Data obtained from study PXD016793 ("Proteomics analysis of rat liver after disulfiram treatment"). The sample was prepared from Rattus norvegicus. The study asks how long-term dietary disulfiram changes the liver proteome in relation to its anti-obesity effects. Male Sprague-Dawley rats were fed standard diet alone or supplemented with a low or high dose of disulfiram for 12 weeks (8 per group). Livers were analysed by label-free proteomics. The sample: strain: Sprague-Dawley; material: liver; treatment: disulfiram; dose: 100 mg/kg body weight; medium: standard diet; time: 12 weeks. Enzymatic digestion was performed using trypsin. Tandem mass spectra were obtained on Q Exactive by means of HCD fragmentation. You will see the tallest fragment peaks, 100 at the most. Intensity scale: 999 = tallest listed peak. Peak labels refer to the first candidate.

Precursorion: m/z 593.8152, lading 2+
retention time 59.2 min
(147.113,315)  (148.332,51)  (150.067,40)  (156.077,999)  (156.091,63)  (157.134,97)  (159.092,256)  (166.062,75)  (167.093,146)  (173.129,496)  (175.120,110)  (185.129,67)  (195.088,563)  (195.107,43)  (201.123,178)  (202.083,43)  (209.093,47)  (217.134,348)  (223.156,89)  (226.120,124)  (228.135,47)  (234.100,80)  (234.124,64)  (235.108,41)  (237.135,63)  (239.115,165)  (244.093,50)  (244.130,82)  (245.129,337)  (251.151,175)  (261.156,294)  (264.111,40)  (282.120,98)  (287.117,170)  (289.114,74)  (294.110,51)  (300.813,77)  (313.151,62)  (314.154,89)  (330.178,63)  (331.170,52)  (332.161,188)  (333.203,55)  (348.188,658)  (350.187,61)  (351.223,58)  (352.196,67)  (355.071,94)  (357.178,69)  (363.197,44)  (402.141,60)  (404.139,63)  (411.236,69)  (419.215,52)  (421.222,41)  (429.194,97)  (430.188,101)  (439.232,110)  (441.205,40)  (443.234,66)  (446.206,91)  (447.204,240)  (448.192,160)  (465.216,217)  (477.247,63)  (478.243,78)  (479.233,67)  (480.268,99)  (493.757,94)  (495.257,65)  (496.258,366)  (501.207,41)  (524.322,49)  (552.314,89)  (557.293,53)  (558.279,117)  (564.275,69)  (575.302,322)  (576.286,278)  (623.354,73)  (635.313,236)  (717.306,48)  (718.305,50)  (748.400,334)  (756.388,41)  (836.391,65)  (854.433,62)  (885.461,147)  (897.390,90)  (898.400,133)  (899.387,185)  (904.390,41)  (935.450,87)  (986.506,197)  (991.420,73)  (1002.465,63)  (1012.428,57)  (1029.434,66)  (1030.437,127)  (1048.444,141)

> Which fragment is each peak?
y1 147.113
y4 477.247
y5 564.275
y6 635.313
y7 748.400
y8 885.461
y8++ 443.234
y9 986.506
y9++ 493.757
b2 201.123
b4 439.232
b5 552.314
b6 623.354
b9 854.433
b4-H2O 421.222
a2 173.129
a4 411.236
a5 524.322
int. ITH 352.196
immonium W 159.092

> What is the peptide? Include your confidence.
SITHLASGSWK
Posterior probability: 99%
Alternatives: n/a

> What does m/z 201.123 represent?
What appears at m/z 201.123 is b2, namely the first 2 residues (SI), charge 1+.

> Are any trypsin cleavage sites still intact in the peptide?
Zero missed sites.

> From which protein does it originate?
Alkylglycerol monooxygenase (Agmo, A0JPQ8), residues 435 to 445; number of other genes with the same peptide: 1.

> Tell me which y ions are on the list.
y1, y4, y5, y6, y7, y8 and y9.